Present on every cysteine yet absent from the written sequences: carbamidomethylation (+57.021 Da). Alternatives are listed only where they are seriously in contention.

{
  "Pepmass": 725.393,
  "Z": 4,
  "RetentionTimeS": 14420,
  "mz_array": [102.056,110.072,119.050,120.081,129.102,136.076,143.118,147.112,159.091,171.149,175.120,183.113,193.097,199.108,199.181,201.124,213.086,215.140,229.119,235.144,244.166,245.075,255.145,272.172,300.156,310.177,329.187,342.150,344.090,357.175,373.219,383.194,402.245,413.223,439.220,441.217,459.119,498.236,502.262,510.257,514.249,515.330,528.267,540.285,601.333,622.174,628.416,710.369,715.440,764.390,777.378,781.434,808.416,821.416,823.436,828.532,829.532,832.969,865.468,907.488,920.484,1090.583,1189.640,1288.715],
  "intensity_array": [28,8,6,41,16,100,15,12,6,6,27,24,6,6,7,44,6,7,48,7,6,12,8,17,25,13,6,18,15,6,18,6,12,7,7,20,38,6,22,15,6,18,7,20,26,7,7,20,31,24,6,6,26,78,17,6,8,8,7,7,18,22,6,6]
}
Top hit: EVVEAVTIVETPPM[+15.9949]VVVGIVGYVETPR (confidence 99%)
Mods: oxidation on M14
Monoisotopic mass: 2897.5460 Da
Source protein: Large ribosomal subunit protein uL3 (RPL3, P39023)
Species: Homo sapiens
Observed mass: 2897.543 Da
Peak identities:
| m/z | ion |
|---|---|
| 136.076 | Y immonium |
| 821.416 | y7 |
| 229.119 | b2 |
| 201.124 | a2 |
| 102.056 | a1 |
| 175.120 | y1 |
| 601.333 | y5 |
| 300.156 | internal VEA |
| 764.390 | y6 |
| 502.262 | y4 |
| 1090.583 | y10 |
| 710.369 | b7-H2O |
| 540.285 | internal PPM[+15.9949]VV |
| 441.217 | internal PPM[+15.9949]V |
| 920.484 | y8 |
| 373.219 | y3 |
| 342.150 | internal PPM[+15.9949] |
| 272.172 | y2 |
| 510.257 | b5-H2O |
| 310.177 | b3-H2O |
| 255.145 | y2-NH3 |
| 439.220 | b4-H2O |
| 215.140 | internal TI |
| 528.267 | b5 |
| 1288.715 | y12 |
| 1189.640 | y11 |
| 199.108 | internal TP |

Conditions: Organism: Homo sapiens. Experimental condition: strain: HUVEC (primary human umbilical vein endothelial cells); material: endothelial cells; extract: cytoplasmic protein fraction; treatment: untreated control; method: Q Exactive, data-dependent acquisition, label-free. Digestion enzyme: trypsin. Peptide fragmentation: HCD.